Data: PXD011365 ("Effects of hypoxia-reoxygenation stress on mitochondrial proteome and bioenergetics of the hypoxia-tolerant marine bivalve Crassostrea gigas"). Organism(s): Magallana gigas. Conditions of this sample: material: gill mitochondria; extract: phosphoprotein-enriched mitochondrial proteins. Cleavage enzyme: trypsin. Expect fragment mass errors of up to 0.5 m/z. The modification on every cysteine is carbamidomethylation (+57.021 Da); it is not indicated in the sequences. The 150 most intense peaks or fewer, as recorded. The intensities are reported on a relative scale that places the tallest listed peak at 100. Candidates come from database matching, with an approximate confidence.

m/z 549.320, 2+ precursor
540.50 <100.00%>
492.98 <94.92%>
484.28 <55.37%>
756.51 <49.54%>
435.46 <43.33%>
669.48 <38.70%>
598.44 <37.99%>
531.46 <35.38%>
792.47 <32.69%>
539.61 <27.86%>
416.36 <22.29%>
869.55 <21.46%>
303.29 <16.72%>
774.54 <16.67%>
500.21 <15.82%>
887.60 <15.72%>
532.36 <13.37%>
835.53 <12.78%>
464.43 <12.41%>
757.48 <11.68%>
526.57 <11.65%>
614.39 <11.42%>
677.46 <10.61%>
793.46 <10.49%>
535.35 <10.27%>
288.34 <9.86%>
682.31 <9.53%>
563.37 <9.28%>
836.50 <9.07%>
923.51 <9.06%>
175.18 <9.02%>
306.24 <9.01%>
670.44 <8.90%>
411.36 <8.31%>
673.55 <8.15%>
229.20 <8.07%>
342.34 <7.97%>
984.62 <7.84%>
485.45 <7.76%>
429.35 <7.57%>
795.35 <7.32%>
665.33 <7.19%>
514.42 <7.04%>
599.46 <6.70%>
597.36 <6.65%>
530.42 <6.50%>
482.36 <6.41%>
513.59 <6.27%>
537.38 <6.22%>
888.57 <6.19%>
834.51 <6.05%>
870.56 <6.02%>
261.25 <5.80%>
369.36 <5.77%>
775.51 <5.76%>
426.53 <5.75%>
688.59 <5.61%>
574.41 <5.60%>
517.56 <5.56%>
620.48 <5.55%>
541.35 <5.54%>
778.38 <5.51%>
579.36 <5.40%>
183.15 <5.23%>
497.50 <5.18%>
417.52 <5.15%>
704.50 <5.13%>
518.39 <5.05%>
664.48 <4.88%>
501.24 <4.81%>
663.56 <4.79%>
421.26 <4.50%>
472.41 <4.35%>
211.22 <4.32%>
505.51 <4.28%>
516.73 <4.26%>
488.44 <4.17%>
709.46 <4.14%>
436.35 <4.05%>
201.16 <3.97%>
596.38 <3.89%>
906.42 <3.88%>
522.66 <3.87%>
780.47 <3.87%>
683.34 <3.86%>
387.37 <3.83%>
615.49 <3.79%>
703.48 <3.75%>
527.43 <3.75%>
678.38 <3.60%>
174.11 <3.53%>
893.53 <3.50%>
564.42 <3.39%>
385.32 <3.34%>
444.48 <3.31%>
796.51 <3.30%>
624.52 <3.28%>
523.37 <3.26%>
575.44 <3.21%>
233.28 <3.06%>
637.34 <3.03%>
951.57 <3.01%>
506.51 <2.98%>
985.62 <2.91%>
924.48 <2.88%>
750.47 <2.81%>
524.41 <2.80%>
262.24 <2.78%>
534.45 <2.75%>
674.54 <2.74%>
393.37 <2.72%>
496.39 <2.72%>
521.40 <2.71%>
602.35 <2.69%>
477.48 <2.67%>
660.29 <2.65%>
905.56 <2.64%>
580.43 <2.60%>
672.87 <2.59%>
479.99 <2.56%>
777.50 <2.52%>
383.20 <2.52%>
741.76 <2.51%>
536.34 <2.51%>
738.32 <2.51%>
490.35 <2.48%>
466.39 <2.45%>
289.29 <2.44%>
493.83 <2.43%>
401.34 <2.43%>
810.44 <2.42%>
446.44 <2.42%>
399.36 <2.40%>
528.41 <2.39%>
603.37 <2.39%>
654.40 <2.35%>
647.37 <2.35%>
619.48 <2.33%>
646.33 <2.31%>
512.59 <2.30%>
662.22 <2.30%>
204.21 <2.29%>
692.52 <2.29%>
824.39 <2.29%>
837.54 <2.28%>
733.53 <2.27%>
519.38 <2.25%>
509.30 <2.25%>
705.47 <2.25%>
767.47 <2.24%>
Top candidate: LDLSANPVLR (firm, 99%)
PTMs: none; Molecular formula: C48H84N14O15; Calculated monoisotopic mass: 1096.6241 Da; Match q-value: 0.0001; Measured neutral mass: 1096.625 Da
Ions assigned: y1 175.18 | a2 201.16 | b2 229.20 | y2 288.34 | b3 342.34 | y3 387.37 | a4 401.34 | b4-H2O 411.36 | b4 429.35 | y8(2+) 435.46 | b5-H2O 482.36 | y4 484.28 | y4 13C 485.45 | y9(2+) 492.98 | b5 500.21 | b5 13C 501.24 | prec-H2O(2+) 540.50 | b6-H2O 596.38 | b6-NH3 597.36 | y5 598.44 | y5 13C 599.46 | b6 614.39 | b6 13C 615.49 | y6 669.48 | y6 13C 670.44 | y7 756.51 | y7 13C 757.48 | b8-H2O 792.47 | b8 810.44 | y8 869.55 | y8 13C 870.56 | b9-H2O 905.56 | b9 923.51 | b9 13C 924.48 | y9 984.62 | y9 13C 985.62